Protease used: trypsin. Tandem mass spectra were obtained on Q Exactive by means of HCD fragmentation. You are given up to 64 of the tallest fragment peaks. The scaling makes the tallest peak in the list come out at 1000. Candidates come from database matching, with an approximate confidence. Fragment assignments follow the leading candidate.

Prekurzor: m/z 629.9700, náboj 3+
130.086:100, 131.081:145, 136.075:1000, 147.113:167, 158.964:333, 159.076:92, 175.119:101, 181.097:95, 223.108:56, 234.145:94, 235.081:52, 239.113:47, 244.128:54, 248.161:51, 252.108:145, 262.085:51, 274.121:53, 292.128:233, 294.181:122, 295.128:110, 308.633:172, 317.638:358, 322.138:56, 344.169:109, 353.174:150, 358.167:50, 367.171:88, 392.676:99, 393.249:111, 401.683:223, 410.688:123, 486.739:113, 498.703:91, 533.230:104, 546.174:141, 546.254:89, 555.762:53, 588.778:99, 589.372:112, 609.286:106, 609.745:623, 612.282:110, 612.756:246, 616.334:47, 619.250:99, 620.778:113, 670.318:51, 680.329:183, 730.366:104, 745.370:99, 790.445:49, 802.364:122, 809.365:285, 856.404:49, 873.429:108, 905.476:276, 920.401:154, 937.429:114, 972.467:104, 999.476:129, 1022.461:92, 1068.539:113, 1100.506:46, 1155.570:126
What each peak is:
130.086 → y1-17
136.075 → Imm-Y
147.113 → y1
244.128 → int(GSV)
274.121 → b5^2
294.181 → y2
308.633 → b6-18^2
317.638 → b6^2
358.167 → b7-18^2
367.171 → b7^2
393.249 → y3
401.683 → b8-18^2
410.688 → b8^2
589.372 → y5
790.445 → y7
802.364 → b8-18
905.476 → y8
1068.539 → y9
1155.570 → y10
Suggested sequence: HSQHGSVSYN(deam)SNPVVFK
Confidence: very likely
Mods: deamidation on N10
Molecular formula: C83H122N24O27
Bond coverage: 10 of 16
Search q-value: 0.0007
Neutral mass: 1886.888 Da